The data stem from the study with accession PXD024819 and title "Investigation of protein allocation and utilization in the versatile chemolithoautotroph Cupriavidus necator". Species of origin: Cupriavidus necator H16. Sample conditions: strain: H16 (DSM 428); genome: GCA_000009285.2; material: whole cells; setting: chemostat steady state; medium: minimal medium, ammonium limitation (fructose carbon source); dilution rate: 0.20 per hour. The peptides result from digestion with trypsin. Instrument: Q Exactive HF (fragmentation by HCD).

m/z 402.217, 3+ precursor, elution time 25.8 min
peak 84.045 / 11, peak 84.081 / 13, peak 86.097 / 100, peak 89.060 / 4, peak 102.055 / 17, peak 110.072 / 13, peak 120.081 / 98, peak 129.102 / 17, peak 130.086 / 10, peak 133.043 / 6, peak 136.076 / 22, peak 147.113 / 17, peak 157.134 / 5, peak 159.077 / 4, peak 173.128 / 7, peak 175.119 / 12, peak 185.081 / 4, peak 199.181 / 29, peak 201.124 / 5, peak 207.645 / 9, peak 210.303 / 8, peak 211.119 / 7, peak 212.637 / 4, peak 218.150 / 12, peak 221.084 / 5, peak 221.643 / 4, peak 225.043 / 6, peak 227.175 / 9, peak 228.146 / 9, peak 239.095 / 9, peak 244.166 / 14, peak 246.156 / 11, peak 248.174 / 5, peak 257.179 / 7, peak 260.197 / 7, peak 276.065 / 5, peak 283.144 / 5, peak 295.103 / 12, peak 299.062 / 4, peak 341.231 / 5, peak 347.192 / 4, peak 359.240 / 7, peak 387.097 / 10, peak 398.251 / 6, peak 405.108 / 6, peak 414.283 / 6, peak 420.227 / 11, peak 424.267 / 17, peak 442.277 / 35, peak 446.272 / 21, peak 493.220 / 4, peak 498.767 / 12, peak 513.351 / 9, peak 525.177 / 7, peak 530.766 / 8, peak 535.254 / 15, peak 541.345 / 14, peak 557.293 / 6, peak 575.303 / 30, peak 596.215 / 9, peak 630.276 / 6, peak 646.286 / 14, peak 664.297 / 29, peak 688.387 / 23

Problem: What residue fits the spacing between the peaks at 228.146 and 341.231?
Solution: Between the peaks lies a gap of 113.085, matching leucine or isoleucine (L/I), for which the residue mass is 113.084.

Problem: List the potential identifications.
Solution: ARITVEDC(+57.02)LK
Match probability: 0.99
Also possible: none close

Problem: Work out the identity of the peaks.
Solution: {"86.097": "Imm-L/I", "442.277": "b4", "664.297": "y5", "147.113": "y1", "102.055": "Imm-E", "129.102": "y1-H2O", "424.267": "b4-H2O", "535.254": "y4", "646.286": "y5-H2O", "541.345": "b5", "84.081": "Imm-K-NH3", "84.045": "Imm-E-H2O", "420.227": "y3", "130.086": "y1-NH3", "387.097": "EDC(+57.02)-H2O internal", "228.146": "b2", "513.351": "a5", "211.119": "b2-NH3", "260.197": "y2", "414.283": "a4", "133.043": "Imm-C(cam)", "405.108": "EDC(+57.02) internal", "341.231": "b3", "221.643": "b4²⁺", "212.637": "b4-H2O²⁺"}

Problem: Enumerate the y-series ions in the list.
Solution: y1, y2, y3, y4 and y5.

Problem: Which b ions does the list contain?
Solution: b2, b3, b4 and b5.